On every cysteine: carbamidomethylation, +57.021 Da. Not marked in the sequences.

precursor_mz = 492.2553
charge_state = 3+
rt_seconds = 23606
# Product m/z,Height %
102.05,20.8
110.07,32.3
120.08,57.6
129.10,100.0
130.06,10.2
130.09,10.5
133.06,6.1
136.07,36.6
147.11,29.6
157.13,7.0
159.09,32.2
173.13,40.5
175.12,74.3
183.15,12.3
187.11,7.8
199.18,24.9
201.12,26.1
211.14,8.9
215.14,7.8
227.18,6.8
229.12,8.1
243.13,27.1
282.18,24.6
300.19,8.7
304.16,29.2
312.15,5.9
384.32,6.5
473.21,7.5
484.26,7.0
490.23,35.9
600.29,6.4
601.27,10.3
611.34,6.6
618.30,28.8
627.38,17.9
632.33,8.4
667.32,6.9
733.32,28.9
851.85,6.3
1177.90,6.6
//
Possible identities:
- VSILESLDQWER, probability 99%
Modified residues: none | Elemental formula: C65H103N17O22 | Monoisotopic mass: 1473.7464 Da | Mass error: -1.5 ppm | Matched intensity: 38% | Backbone bonds with an ion: 7 of 11 | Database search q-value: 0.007 | From protein: cAMP-dependent protein kinase regulatory subunit (TRIADDRAFT_37279, B3RMG4) | Position in protein: 254-265 | Precursor neutral mass: 1473.744 Da | Stretches of unproven order: V1-S2, L4-L7
Fragment assignments: 175.12 (y1 +R), 304.16 (y2 +E), 490.23 (y3 +W), 618.30 (y4 +Q), 733.32 (y5 +D), 187.11 (b2 +VS), 300.19 (b3 +I), 473.21 (y3-NH3), 600.29 (y4-H2O), 601.27 (y4-NH3), 282.18 (b3-H2O), 611.34 (b6-H2O), 102.05 (Imm-E), 159.09 (Imm-W)

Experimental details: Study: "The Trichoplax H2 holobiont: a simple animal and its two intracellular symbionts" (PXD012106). This one is from Trichoplax sp. H2. Sample conditions: material: whole animals. Enzyme: trypsin. Spectra were recorded on Q Exactive using HCD fragmentation.